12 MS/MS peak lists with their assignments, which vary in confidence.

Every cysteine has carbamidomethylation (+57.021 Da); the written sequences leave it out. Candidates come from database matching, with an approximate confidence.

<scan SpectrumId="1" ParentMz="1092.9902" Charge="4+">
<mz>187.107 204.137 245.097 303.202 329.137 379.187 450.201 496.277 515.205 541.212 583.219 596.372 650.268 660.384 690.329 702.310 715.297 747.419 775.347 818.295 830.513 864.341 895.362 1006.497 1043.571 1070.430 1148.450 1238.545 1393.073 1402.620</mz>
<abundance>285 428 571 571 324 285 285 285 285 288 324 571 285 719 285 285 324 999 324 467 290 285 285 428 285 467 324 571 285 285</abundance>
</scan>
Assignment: VSIDTSSLQYENDDLMRPDFNNDDYAIACCVSPM[Oxidation]IVGK - uncertain, 55%
Precursor neutral mass: 4367.932 Da
Assignments:
- y2, 204.137
- y3, 303.202
- y6, 660.384
- y7, 747.419
- y9, 1006.497
- b2, 187.107
- b7, 690.329
- b24^2, 1393.073
- y6-CH4SO, 596.372

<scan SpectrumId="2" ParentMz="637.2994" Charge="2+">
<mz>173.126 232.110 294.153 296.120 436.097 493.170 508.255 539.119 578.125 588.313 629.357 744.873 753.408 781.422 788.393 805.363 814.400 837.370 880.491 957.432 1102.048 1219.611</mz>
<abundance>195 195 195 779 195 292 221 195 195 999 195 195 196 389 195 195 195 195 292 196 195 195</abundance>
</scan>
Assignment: S[Phospho]PEVFNLIM[Oxidation]K - probable, 90%
Formula: C54H89N12O19PS | Explained intensity: 48% | Cleavages seen: 3 of 9 | Taxon: Escherichia coli | Precursor neutral mass: 1272.584 Da
Assignments:
- y2, 294.153
- y6, 781.422
- y7, 880.491
- b4, 493.170
- b3-H3PO4, 296.120
- precursor-H3PO4^2, 588.313

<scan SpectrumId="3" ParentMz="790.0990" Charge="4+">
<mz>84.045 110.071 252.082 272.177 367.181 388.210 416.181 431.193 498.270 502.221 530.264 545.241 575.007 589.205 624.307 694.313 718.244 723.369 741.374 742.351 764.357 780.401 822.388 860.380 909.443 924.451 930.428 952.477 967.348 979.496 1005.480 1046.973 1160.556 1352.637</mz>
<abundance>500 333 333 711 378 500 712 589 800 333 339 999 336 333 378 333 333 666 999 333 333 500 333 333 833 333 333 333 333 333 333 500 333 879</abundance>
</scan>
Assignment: S[Phospho]AAGFEPVPECSDGAIHSWAVEGPQPEPR - probable, 85%
Formula: C134H198N37O48PS | Explained intensity: 47% | Cleavages seen: 7 of 28 | Taxon: Homo sapiens | Precursor neutral mass: 3156.367 Da
Assignments:
- y2, 272.177
- y4, 498.270
- y6, 723.369
- y7, 780.401
- y8, 909.443
- y12, 1352.637
- y19^2, 1046.973
- y11-H2O^2, 624.307
- b6-H3PO4, 545.241
- GFEP internal, 431.193
- immonium E-H2O, 84.045
- immonium H, 110.071

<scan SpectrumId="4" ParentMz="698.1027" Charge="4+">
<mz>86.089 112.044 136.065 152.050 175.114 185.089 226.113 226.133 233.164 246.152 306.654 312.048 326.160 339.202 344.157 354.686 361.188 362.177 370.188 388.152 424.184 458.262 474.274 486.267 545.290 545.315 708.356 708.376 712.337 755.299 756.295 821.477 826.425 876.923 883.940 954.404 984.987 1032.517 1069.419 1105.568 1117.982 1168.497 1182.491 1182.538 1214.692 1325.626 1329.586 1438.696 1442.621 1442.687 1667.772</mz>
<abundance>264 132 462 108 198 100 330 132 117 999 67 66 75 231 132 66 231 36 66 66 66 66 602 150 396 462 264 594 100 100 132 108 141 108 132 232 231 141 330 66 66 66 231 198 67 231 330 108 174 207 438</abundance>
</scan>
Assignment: TTVPQIFIDAQHIGGCDDLYALDAR - uncertain, 60%
Precursor neutral mass: 2788.382 Da
Assignments:
- y3, 361.188
- y4, 474.274
- y5, 545.315
- y6, 708.376
- y6^2, 354.686
- y7, 821.477
- y13, 1438.696
- b18^2, 984.987
- y3-NH3, 344.157
- b2-H2O, 185.089
- b19-H2O^2, 1032.517

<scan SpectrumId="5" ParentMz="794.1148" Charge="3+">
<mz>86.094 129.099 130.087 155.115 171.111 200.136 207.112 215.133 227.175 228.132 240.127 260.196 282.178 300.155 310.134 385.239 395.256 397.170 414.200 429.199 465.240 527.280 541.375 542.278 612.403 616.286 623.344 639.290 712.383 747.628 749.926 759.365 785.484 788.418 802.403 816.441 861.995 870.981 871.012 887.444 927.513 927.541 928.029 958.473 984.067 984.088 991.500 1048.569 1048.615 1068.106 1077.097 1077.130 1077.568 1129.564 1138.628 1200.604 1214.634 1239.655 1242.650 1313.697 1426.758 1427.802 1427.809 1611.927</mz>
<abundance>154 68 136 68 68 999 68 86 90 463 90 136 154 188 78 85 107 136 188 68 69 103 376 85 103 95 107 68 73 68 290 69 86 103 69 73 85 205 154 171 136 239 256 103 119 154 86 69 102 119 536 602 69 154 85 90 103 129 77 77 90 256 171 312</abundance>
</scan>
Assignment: NIGEILELAGCDRLTIAPALLK - probable, 90%
Formula: C105H182N28O32S | Explained intensity: 56% | Cleavages seen: 10 of 21 | Taxon: Escherichia coli | Precursor neutral mass: 2379.323 Da
Assignments:
- y2, 260.196
- y5, 541.375
- y6, 612.403
- y13, 1427.802
- y14^2, 749.926
- y15, 1611.927
- y16^2, 870.981
- y17^2, 927.541
- y18^2, 984.067
- y20^2, 1077.097
- b2, 228.132
- b4, 414.200
- b5, 527.280
- y1-NH3, 130.087
- y16-H2O^2, 861.995
- y20-H2O^2, 1068.106
- b4-NH3, 397.170
- b6-NH3, 623.344
- a2, 200.136
- IG internal, 171.111
- IL internal, 227.175
- IAP internal, 282.178
- IGE internal, 300.155
- immonium L/I, 86.094

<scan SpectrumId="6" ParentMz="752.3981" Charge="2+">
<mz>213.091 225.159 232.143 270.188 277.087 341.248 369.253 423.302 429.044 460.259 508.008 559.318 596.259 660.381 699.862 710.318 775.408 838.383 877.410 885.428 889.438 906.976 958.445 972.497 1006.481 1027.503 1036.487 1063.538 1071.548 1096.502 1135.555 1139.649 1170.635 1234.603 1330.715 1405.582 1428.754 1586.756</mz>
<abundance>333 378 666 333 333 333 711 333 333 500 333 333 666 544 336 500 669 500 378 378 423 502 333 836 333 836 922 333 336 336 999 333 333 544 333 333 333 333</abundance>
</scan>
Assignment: GVLVVM[Oxidation]NDTVLDGR - secure, 99%
Formula: C63H110N18O22S | Explained intensity: 44% | Cleavages seen: 9 of 13 | Taxon: Escherichia coli | Precursor neutral mass: 1502.782 Da
Assignments:
- y2, 232.143
- y4, 460.259
- y5, 559.318
- y6, 660.381
- y7, 775.408
- y8, 889.438
- y9, 1036.487
- y10, 1135.555
- y11, 1234.603
- b3, 270.188
- b4, 369.253
- y13-H2O, 1428.754
- b10-NH3, 1027.503

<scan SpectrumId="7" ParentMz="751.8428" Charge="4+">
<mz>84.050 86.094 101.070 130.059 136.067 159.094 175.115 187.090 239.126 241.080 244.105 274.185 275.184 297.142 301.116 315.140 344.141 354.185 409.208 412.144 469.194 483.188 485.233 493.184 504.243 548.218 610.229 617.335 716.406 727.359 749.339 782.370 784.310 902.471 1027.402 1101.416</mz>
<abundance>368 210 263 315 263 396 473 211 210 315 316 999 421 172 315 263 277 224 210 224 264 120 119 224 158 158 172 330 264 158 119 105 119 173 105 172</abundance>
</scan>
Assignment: QGDQGWQDEVLMIQEGQCWVIDDVR - probable, 90%
Formula: C128H194N36O44S2 | Explained intensity: 36% | Cleavages seen: 6 of 24 | Taxon: Escherichia coli | Precursor neutral mass: 3003.342 Da
Assignments:
- y2, 274.185
- y4, 504.243
- y5, 617.335
- y6, 716.406
- y7, 902.471
- b3, 301.116
- b4-NH3, 412.144
- a1, 101.070
- immonium L/I, 86.094
- immonium W, 159.094

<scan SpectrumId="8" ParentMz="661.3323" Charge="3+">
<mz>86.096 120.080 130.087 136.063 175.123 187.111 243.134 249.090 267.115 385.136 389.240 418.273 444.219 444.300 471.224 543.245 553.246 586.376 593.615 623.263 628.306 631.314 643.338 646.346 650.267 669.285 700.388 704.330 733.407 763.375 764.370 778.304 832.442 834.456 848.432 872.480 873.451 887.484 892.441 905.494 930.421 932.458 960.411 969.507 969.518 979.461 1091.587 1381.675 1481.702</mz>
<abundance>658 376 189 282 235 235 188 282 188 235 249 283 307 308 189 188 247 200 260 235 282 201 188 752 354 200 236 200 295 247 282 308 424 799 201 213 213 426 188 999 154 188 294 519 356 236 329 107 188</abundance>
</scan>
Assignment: TM[Oxidation]ACGIAGLSVATDSLSAIK - probable, 90%
Formula: C82H144N22O30S2 | Explained intensity: 35% | Cleavages seen: 7 of 19 | Taxon: Escherichia coli | Precursor neutral mass: 1980.975 Da
Assignments:
- y4, 418.273
- y7, 733.407
- y8, 834.456
- y9, 905.494
- y11, 1091.587
- b2, 249.090
- b6, 650.267
- y1-NH3, 130.087
- y9-H2O, 887.484
- y19-NH3^2, 932.458
- b10-H2O, 960.411
- immonium L/I, 86.096

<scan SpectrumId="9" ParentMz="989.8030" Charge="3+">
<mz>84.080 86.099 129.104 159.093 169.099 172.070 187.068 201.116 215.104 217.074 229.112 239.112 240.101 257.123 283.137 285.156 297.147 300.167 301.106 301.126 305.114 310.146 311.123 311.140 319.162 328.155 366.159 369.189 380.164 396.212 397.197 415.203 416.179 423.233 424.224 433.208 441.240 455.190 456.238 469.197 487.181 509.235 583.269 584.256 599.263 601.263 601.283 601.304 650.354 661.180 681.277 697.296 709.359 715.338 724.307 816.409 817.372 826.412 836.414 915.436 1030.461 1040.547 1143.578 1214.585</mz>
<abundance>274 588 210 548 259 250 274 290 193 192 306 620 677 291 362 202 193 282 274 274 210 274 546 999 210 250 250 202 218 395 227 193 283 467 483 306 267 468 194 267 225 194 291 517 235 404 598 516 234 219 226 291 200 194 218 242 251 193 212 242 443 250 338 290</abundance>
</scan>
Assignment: QQALINGEWLDANNGEAIDVTNPANGDK - probable, 90%
Formula: C125H195N37O47 | Explained intensity: 52% | Cleavages seen: 11 of 27 | Taxon: Escherichia coli | Precursor neutral mass: 2966.387 Da
Assignments:
- y3, 319.162
- y4, 433.208
- y6, 601.304
- y7, 715.338
- y9, 915.436
- y10, 1030.461
- y11, 1143.578
- y12, 1214.585
- b2, 257.123
- b3, 328.155
- b4, 441.240
- y4-NH3, 416.179
- y6-NH3, 584.256
- b2-H2O, 239.112
- b2-NH3, 240.101
- b3-H2O, 310.146
- b3-NH3, 311.140
- b4-H2O, 423.233
- b4-NH3, 424.224
- b6-H2O, 650.354
- b8-H2O, 836.414
- a3, 300.167
- NG internal, 172.070
- NPA internal, 283.137
- ING internal, 285.156
- PANGD internal, 455.190
- immonium K-NH3, 84.080
- immonium W, 159.093

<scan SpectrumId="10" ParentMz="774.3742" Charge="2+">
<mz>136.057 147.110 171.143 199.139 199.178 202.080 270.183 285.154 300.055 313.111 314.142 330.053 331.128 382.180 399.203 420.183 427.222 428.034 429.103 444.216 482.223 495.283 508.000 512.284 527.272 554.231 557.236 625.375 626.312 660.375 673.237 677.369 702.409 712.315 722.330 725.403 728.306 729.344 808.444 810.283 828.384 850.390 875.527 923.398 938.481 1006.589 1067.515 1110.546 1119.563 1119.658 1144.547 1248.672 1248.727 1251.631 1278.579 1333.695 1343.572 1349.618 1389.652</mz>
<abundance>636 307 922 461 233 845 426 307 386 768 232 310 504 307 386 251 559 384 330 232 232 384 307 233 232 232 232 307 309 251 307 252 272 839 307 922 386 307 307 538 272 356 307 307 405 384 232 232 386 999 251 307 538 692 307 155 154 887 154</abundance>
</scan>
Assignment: VVANQIIHMLES[Phospho]N - secure, 99%
Formula: C63H107N18O23PS | Explained intensity: 39% | Cleavages seen: 8 of 12 | Taxon: Escherichia coli | Precursor neutral mass: 1546.734 Da
Assignments:
- y2, 300.055
- y3, 429.103
- y5, 673.237
- y6, 810.283
- y10, 1278.579
- y11, 1349.618
- b3, 270.183
- b5, 512.284
- b6, 625.375
- b8, 875.527
- b10, 1119.658
- b11, 1248.672
- y2-H3PO4, 202.080
- y3-H3PO4, 331.128
- y4-H3PO4, 444.216
- y6-H3PO4, 712.315
- y8-H3PO4, 938.481
- y11-H3PO4, 1251.631
- y11-H3PO4^2, 626.312

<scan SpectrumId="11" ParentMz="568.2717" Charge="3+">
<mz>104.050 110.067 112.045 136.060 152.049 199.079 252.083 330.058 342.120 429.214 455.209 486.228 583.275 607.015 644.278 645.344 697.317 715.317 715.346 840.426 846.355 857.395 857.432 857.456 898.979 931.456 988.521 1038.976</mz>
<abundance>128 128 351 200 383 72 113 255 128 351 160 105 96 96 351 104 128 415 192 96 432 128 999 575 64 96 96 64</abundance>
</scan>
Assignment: HYQSGAAMPDELQQK - uncertain, 60%
Precursor neutral mass: 1701.793 Da
Assignments:
- y7, 857.432
- y7^2, 429.214
- b6, 644.278
- b7, 715.317
- b8, 846.355
- y8-NH3^2, 486.228
- b7-H2O, 697.317
- PDEL internal, 455.209
- PDELQ internal, 583.275
- immonium M, 104.050

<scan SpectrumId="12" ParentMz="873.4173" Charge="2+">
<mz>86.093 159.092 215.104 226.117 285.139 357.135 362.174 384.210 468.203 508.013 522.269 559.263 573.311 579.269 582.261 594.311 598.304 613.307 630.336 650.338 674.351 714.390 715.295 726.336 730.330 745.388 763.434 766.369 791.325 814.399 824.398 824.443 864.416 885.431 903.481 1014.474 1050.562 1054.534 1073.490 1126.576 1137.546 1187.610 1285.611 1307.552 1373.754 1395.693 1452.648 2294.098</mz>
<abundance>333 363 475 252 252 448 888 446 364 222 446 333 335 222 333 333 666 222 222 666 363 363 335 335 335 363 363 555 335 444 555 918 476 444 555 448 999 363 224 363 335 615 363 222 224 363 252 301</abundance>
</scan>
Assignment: DVFVHFS[Phospho]AIQGNGFK - secure, 99%
Formula: C78H113N20O24P | Explained intensity: 44% | Cleavages seen: 6 of 14 | Taxon: Escherichia coli | Precursor neutral mass: 1744.820 Da
Assignments:
- y5, 522.269
- y6, 650.338
- y13^2, 766.369
- b2, 215.104
- b3, 362.174
- b5, 598.304
- b13, 1452.648
- y9-H3PO4, 903.481
- y10-H3PO4, 1050.562
- y11-H3PO4, 1187.610
- y11-H3PO4^2, 594.311
- b7-H3PO4, 814.399
- b8-H3PO4, 885.431
- b10-H3PO4, 1126.576
- precursor-H2O^2, 864.416
- FVH internal, 384.210

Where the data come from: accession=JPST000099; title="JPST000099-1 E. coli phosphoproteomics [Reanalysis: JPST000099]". This one is from Escherichia coli. Proteins were cut into peptides with trypsin. Acquisition was done on TripleTOF 5600.